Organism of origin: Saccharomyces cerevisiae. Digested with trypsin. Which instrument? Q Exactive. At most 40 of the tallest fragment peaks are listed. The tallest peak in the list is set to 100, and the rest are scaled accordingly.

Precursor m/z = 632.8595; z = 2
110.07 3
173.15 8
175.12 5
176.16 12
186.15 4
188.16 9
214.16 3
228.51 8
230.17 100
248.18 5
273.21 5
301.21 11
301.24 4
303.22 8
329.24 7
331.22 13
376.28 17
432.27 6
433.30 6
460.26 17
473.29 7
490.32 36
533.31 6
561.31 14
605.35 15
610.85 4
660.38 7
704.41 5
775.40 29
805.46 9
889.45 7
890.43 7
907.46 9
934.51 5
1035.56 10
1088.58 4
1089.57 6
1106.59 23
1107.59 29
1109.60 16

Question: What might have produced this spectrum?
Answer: (tmt)-TETVDNK(tmt)
Reliability: 0.99

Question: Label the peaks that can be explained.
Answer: intact tag at 230.17; a1 at 303.22; b1 at 331.22; y1 at 376.28; a2 at 432.27; b2 at 460.26; y2-NH3 at 473.29; y2 at 490.32; a3 at 533.31; b3 at 561.31; y3 at 605.35; b4 at 660.38; y4 at 704.41; b5 at 775.40; y5 at 805.46; b6 at 889.45; y6 at 934.51

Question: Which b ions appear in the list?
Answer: b1, b2, b3, b4, b5 and b6.